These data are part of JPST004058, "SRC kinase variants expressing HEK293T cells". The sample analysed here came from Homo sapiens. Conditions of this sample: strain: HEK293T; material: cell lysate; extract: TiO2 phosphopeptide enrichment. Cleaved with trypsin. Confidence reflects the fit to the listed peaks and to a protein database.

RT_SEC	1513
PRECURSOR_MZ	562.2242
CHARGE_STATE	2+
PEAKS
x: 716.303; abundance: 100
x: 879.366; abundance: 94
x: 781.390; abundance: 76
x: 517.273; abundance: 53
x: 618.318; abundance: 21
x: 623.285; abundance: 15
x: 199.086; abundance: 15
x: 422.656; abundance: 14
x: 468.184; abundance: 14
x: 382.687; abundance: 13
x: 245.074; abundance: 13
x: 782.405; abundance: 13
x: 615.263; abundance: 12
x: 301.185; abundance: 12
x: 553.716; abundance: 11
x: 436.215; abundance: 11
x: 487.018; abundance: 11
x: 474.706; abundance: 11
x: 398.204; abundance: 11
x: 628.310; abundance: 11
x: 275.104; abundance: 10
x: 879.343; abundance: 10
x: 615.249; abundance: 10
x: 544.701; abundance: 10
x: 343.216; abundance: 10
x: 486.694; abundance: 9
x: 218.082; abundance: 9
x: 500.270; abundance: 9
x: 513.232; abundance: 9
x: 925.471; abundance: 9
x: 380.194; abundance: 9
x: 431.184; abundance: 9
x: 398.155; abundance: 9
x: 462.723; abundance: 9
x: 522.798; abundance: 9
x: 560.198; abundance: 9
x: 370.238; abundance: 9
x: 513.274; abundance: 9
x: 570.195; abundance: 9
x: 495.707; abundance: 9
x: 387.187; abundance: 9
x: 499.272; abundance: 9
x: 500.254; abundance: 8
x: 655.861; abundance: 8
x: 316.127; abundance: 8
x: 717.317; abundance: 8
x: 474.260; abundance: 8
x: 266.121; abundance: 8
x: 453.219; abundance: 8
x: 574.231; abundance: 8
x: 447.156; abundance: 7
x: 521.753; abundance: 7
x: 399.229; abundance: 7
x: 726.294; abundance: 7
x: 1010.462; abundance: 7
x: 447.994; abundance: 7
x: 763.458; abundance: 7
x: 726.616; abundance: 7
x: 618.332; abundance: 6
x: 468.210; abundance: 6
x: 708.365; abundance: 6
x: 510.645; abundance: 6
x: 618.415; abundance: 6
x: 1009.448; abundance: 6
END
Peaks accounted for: 301.185 is y3+ +PGK, 468.184 is y4+ +S[Phospho], 615.249 is y5+ +F, 716.303 is y6+ +T, 879.366 is y7+ +Y, 245.074 is b2+ +DE, 517.273 is y5-H3PO4+, 618.318 is y6-H3PO4+, 781.390 is y7-H3PO4+, 431.184 is y7-H2O++, 495.707 is y8-H2O++, 879.343 is b8-H3PO4+, 513.232 is precursor-H3PO4++, 553.716 is precursor-NH3++
Proposed peptide: DEYTFS[Phospho]PGK [very high, 99%]
PTMs: phosphorylation on S6
Share of listed intensity explained: 50%
Bonds covered: 5 of 8
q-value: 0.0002
From protein: DNA topoisomerase 2-beta (TOP2B, Q02880)
Protein's organism: Homo sapiens
Precursor neutral mass: 1122.434 Da